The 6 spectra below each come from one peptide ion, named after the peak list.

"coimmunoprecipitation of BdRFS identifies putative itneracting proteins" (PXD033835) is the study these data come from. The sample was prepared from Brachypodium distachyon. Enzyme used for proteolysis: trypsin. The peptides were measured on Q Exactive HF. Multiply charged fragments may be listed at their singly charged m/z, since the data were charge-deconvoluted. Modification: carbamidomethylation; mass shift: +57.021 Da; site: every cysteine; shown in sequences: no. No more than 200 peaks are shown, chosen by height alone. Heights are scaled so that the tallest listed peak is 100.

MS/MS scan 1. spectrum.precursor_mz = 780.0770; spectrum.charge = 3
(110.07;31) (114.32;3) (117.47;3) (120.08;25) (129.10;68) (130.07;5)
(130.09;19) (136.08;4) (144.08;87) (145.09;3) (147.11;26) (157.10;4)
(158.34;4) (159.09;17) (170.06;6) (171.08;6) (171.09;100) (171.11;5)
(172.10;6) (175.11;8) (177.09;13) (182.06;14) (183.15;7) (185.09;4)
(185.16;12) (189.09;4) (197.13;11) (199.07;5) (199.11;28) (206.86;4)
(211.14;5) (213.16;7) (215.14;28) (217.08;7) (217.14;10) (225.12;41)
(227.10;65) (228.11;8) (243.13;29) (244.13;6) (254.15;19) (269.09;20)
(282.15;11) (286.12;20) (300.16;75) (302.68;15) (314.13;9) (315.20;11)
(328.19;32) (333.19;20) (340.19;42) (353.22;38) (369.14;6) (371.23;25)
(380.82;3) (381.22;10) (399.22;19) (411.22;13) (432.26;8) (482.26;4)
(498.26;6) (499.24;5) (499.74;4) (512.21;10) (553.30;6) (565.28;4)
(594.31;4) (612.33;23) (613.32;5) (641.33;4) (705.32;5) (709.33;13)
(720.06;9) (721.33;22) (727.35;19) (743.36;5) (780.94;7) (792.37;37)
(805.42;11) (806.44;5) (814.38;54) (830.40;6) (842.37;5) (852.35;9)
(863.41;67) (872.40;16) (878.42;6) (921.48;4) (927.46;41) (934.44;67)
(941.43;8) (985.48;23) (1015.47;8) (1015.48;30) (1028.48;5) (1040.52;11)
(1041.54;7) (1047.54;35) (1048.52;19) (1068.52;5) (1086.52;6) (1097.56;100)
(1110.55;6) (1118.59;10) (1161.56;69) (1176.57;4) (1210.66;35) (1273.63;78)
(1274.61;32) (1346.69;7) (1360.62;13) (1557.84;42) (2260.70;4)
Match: ESFDKGTLHLIGLLSDGGVHSR
Assignment confidence: probable
Runners-up: none
Precursor mass error: +0.6 ppm
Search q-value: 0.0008
Precursor neutral mass: 2337.209 Da
Labelled peaks: 110.07 immonium H, 120.08 immonium F, 189.09 a2, 199.07 b2-H2O, 217.08 b2, 499.24 b9-H2O²⁺, 499.74 b9-NH3²⁺, 594.31 y6-H2O, 612.33 y6, 641.33 b12-NH3²⁺, 709.33 y7-H2O, 727.35 y7, 806.44 b15²⁺, 814.38 y8, 878.42 b8, 927.46 y9, 1015.48 b9, 1097.56 y11, 1110.55 b10-H2O, 1210.66 y12

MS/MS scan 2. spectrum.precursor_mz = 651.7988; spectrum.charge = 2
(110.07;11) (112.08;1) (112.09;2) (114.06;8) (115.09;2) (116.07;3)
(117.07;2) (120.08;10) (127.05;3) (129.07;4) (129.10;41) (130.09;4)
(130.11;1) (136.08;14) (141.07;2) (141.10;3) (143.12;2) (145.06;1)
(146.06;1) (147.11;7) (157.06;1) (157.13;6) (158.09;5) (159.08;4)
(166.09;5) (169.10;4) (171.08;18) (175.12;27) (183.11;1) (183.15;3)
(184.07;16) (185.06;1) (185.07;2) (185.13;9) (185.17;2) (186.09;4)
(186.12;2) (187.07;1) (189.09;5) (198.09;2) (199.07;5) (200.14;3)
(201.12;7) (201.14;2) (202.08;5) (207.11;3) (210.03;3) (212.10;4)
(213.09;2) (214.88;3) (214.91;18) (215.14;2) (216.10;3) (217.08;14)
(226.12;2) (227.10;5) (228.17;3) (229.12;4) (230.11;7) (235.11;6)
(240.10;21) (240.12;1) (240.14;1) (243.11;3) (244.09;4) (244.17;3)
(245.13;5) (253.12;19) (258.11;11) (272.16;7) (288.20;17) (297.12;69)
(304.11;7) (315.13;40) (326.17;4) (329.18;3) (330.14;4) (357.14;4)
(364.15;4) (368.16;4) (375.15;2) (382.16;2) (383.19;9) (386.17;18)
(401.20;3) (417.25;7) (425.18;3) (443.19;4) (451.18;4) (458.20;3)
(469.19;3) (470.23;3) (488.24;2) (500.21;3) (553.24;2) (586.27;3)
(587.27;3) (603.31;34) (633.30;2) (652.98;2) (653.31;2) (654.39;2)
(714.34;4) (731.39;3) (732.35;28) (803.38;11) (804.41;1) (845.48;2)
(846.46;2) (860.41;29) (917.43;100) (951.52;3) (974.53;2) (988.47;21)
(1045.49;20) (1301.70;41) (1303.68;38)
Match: [Acetyl]-AGSGAGGAEGEELR
Assignment confidence: confident
Runners-up: none
Precursor mass error: -1.3 ppm
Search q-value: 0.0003
Precursor neutral mass: 1301.583 Da
Labelled peaks: 112.09 immonium R-NH3, 114.06 b1, 117.07 GS-CO internal, 127.05 GS-H2O internal, 129.07 GA internal, 145.06 GS internal, 158.09 y1-NH3, 159.08 EG-CO internal, 171.08 b2, 175.12 y1, 184.07 GSG-H2O internal, 185.07 GSG-H2O internal+i, 186.09 GAG internal, 187.07 EG internal, 198.09 SGA-H2O internal, 202.08 GSG internal, 216.10 SGA internal, 230.11 a3, 240.10 b3-H2O, 243.11 GAGG internal, 258.11 b3, 288.20 y2, 297.12 b4-H2O, 315.13 b4, 368.16 b5-H2O, 386.17 b5, 417.25 y3, 425.18 b6-H2O, 443.19 b6, 500.21 b7, 586.27 y13-H2O²⁺, 603.31 y5, 714.34 y6-H2O, 732.35 y6, 860.41 y8, 917.43 y9, 988.47 y10, 1045.49 y11

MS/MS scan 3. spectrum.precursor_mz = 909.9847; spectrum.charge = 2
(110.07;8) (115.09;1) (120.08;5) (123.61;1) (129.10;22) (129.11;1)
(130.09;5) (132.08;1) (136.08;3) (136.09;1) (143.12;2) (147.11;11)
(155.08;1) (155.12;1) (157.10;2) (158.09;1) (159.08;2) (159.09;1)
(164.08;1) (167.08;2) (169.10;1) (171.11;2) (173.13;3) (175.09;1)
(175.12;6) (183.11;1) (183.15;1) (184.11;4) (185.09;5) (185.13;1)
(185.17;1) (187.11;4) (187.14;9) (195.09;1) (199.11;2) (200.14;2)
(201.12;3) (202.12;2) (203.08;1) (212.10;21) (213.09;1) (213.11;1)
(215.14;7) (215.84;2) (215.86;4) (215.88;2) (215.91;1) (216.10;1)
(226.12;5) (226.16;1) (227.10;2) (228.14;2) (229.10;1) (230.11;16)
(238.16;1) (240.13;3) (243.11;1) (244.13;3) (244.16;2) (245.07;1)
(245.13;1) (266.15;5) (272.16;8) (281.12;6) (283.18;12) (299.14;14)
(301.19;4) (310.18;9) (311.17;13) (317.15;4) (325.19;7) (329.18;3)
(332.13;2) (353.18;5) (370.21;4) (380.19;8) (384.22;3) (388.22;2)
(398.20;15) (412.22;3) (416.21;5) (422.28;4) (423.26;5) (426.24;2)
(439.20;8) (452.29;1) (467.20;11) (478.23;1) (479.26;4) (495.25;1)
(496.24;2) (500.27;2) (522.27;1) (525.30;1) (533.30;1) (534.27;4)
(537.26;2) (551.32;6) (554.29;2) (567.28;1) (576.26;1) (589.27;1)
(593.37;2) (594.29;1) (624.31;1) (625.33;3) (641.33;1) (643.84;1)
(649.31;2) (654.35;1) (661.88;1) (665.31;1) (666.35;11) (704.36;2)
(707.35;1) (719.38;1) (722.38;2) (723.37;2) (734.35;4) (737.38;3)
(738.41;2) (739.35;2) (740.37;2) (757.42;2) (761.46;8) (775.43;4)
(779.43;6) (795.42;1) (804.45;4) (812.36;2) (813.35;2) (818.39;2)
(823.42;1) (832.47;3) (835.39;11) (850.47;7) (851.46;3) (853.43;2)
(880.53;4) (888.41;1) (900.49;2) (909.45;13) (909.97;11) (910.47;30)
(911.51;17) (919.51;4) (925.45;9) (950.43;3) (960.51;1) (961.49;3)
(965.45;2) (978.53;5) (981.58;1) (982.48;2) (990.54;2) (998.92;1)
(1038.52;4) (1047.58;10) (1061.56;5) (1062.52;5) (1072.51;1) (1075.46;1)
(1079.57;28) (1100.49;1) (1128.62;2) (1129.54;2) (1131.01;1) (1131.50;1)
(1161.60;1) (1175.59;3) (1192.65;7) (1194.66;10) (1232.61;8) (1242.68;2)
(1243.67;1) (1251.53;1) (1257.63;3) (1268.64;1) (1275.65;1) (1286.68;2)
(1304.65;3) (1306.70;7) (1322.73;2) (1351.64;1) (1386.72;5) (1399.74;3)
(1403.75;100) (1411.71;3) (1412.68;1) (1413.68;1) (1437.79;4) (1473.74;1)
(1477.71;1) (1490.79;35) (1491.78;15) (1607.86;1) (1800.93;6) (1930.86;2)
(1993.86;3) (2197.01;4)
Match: AGTVSPNITQAIDEFKK
Assignment confidence: confident
Runners-up: none
Precursor mass error: +1.4 ppm
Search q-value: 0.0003
Precursor neutral mass: 1817.955 Da
Labelled peaks: 120.08 immonium F, 129.10 y1-H2O, 130.09 y1-NH3, 147.11 y1, 157.10 SP-CO internal, 159.08 GT internal, 167.08 SP-H2O internal, 169.10 VS-H2O internal, 173.13 TV-CO internal, 183.11 TV-H2O internal, 185.09 SP internal, 187.11 VS internal, 187.14 IT-CO internal, 200.14 NI-CO internal, 201.12 TV internal, 202.12 a3, 212.10 b3-H2O, 213.11 b3-H2O+i, 215.14 IT internal, 228.14 NI internal, 230.11 b3, 281.12 SPN-H2O internal, 299.14 SPN internal, 301.19 a4, 311.17 b4-H2O, 325.19 PNI internal, 329.18 b4, 388.22 a5, 398.20 b5-H2O, 412.22 SPNI internal, 416.21 b5, 422.28 y3, 426.24 PNIT internal, 495.25 b6-H2O, 533.30 y4-H2O, 551.32 y4, 554.29 PNITQ internal, 666.35 y5, 722.38 b8-H2O, 723.37 b8-NH3, 737.38 y13-NH3²⁺, 779.43 y6, 850.47 y7, 960.51 y8-H2O, 961.49 y8-NH3, 978.53 y8, 1061.56 y9-H2O, 1079.57 y9, 1192.65 y10, 1306.70 y11, 1386.72 y12-NH3, 1403.75 y12, 1490.79 y13, 1491.78 y13+i

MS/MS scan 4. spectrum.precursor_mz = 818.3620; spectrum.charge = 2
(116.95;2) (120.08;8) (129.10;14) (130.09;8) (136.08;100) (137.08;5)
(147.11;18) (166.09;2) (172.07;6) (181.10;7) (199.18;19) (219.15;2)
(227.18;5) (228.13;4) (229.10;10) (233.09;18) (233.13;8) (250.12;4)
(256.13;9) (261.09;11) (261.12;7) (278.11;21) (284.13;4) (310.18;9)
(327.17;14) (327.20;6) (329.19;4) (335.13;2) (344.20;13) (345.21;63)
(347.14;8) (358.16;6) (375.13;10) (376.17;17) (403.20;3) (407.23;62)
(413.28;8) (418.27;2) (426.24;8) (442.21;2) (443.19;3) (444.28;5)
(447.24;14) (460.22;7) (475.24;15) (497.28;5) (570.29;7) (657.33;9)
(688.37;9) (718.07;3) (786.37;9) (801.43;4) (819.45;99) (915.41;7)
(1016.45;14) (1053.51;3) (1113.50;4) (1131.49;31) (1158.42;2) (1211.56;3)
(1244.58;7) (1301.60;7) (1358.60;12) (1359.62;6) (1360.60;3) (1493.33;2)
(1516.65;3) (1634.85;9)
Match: YNGGLDTEESYPYK
Assignment confidence: confident
Runners-up: none
Precursor mass error: -0.4 ppm
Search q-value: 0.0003
Precursor neutral mass: 1634.709 Da
Labelled peaks: 129.10 y1-H2O, 130.09 y1-NH3, 136.08 immonium Y, 137.08 immonium Y+i, 147.11 y1, 172.07 NG internal, 228.13 GGL internal, 229.10 NGG internal, 233.13 YP-CO internal, 250.12 a2, 261.09 b2-NH3, 261.12 YP internal, 278.11 b2, 310.18 y2, 335.13 b3, 375.13 b4-NH3, 407.23 y3, 570.29 y4, 657.33 y5, 786.37 y6, 915.41 y7, 1016.45 y8, 1113.50 y9-H2O, 1131.49 y9, 1244.58 y10, 1301.60 y11, 1358.60 y12

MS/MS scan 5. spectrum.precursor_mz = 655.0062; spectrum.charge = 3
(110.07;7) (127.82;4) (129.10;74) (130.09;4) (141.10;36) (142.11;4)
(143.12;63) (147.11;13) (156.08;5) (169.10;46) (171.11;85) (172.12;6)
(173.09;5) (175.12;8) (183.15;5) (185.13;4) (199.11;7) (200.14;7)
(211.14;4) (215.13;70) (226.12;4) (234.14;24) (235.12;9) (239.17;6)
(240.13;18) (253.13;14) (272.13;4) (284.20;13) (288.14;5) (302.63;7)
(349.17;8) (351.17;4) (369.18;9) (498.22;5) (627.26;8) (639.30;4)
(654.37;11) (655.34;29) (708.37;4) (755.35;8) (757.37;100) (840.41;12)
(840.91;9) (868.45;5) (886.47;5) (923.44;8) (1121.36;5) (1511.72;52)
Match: AVIPAPAAEEEKPPVDDSK
Assignment confidence: probable
Runners-up: none
Precursor mass error: +1.1 ppm
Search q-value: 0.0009
Precursor neutral mass: 1961.997 Da
Labelled peaks: 129.10 y1-H2O, 130.09 y1-NH3, 141.10 PA-CO internal, 142.11 PA-CO internal+i, 143.12 a2, 147.11 y1, 169.10 PA internal, 171.11 b2, 172.12 b2+i, 183.15 IP-CO internal, 211.14 IP internal, 234.14 y2, 240.13 APA internal, 272.13 AAE internal, 284.20 b3, 349.17 y3, 369.18 PAAE internal, 498.22 PAAEE internal, 627.26 PAAEEE internal, 757.37 y7, 840.41 y16²⁺, 1511.72 y14

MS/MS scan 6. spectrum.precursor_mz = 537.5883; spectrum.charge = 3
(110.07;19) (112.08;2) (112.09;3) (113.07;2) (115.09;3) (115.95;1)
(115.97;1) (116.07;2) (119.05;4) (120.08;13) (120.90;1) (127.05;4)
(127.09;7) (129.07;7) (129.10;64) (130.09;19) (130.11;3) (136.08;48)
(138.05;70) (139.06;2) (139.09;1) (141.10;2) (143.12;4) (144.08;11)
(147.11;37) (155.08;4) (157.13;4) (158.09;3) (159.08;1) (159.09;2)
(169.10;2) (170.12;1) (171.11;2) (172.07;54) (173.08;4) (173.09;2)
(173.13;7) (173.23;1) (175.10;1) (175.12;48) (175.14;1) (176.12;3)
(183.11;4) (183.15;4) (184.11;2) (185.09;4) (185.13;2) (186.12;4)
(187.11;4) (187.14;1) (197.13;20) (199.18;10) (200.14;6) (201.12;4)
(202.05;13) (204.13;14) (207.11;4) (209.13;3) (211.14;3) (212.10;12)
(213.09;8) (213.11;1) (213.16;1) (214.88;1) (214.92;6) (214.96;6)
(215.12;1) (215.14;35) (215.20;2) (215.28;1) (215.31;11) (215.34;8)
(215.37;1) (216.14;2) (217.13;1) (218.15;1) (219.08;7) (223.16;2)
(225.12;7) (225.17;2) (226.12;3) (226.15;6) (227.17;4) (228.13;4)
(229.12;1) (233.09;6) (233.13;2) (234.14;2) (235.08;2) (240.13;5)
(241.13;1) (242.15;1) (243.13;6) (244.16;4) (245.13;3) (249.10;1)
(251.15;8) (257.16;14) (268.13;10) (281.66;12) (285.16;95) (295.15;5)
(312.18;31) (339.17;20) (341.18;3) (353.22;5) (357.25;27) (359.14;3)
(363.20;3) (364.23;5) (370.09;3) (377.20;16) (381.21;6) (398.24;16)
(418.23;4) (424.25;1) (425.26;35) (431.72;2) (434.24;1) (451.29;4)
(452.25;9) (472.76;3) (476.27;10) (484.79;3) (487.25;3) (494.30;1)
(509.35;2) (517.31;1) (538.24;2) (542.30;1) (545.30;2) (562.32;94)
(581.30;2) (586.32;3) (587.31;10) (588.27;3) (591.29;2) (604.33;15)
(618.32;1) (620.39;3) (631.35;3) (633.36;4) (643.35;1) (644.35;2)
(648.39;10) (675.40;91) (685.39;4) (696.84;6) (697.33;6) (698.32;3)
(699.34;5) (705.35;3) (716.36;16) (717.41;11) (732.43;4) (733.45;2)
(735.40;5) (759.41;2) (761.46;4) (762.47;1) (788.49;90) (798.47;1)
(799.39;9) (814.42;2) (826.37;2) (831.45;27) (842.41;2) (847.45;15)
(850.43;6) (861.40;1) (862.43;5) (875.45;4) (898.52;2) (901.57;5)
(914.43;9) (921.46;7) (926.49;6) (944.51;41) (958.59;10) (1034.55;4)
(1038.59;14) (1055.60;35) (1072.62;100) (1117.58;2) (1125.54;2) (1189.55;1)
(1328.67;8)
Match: AM[Oxidation]PNM[Oxidation]LMFRPADGK
Assignment confidence: probable
Runners-up: none
Precursor mass error: +1.0 ppm
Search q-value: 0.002
Precursor neutral mass: 1609.743 Da
Labelled peaks: 112.09 immonium R-NH3, 120.08 immonium F, 129.10 y1-H2O, 130.09 y1-NH3, 130.11 y1-H2O+i, 147.11 y1, 155.08 b2-CH4SO, 186.12 y2-H2O, 187.11 y2-NH3, 204.13 y2, 219.08 b2, 487.25 y5, 591.29 y10²⁺, 643.35 y6, 696.84 y12²⁺, 921.46 y8, 1034.55 y9, 1117.58 y10-CH4SO, 1328.67 y12-CH4SO